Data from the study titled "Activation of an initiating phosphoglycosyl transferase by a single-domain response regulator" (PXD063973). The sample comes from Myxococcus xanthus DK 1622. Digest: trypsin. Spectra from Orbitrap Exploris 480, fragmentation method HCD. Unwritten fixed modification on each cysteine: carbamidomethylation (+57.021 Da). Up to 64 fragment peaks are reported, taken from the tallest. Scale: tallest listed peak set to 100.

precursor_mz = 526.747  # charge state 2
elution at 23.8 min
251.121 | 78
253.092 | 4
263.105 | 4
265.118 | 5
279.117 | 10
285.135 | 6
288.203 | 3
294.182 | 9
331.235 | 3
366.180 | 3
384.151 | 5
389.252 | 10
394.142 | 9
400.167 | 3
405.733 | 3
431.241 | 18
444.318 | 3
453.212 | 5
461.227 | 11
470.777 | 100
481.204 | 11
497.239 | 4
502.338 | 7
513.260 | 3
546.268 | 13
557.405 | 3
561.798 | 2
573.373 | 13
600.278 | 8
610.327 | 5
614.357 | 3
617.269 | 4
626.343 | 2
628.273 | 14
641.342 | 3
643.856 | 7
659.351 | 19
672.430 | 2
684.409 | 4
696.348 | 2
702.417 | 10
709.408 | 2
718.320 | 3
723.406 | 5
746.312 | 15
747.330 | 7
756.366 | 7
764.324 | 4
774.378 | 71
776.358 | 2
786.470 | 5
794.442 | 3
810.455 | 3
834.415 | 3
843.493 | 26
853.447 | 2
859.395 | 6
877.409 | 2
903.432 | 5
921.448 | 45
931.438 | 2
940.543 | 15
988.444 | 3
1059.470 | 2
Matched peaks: 294.182 = y_2 +FK, 431.241 = y_3 +H, 546.268 = y_4 +D, 659.351 = y_5 +I, 774.378 = y_6 +D, 921.448 = y_7 +F, 461.227 = y_7(2+), 279.117 = b_2 +MF, 394.142 = b_3 +D, 641.342 = y_5-18, 756.366 = y_6-18, 903.432 = y_7-18, 251.121 = a_2, 253.092 = int DH, 263.105 = int FD, 285.135 = int HF, 366.180 = int IDH, 481.204 = int DIDH
Ranking:
1. MFDIDHFK (confidence 0.99)
Modifications: none
Chemical formula: C49H69N11O13S
Calculated monoisotopic mass: 1051.4797 Da
Share of listed intensity explained: 48%
Backbone bonds with an ion: 6 of 7
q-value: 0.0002
Source protein: diguanylate cyclase (MXAN_1525, Q1DC46)
Residues: 230-237
Taxon: Myxococcus xanthus
Neutral mass: 1051.479 Da
Order not fixed by the main ion series: F7-K8